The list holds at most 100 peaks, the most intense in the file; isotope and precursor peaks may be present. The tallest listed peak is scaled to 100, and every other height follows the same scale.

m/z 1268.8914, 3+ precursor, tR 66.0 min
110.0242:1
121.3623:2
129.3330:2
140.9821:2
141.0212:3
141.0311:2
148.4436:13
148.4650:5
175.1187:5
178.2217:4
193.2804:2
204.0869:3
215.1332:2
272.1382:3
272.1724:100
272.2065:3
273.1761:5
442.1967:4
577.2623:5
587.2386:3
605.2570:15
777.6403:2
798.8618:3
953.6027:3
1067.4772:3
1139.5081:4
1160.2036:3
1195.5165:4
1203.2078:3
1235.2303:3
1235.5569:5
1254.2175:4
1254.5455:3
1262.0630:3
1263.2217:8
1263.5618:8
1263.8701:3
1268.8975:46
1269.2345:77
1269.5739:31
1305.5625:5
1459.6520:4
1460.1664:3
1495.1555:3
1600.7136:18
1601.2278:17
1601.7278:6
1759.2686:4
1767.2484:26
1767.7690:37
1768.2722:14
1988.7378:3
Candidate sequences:
1. TPENYPNAGLTMNYC[+57.0215]RNPDADKSPWC[+57.0215]YTTDPR: 90%
Chemical formula: C162H238N46O55S3
Monoisotopic mass: 3803.6403 Da
Precursor mass error: +3.2 ppm
Explained intensity: 73%
Bonds covered: 9 of 31
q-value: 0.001
Ion assignments:
| m/z | ion |
|---|---|
| 175.1187 | y1 |
| 272.1724 | y2 |
| 1195.5165 | y9 |
| 798.8618 | y13^2 |
| 1459.6520 | y24^2 |
| 1495.1555 | y25^2 |
| 1600.7136 | y27^2 |
| 442.1967 | b4 |
| 605.2570 | b5 |
| 1262.0630 | b22^2 |
| 1305.5625 | b23^2 |
| 1767.2484 | b30^2 |
| 587.2386 | b5-H2O |
| 577.2623 | a5 |
| 1263.2217 | p-NH3^3 |
| 1268.8975 | p^3 |
| 273.1761 | y2 iso1 |
| 1263.5618 | p-NH3^3 iso1 |
| 1269.2345 | p^3 iso1 |
| 1269.5739 | p^3 iso2 |
| 1601.2278 | y27^2 iso1 |
| 1601.7278 | y27^2 iso2 |

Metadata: Proteolysis was carried out with trypsin. Instrument: Orbitrap Fusion Lumos (fragmentation by HCD).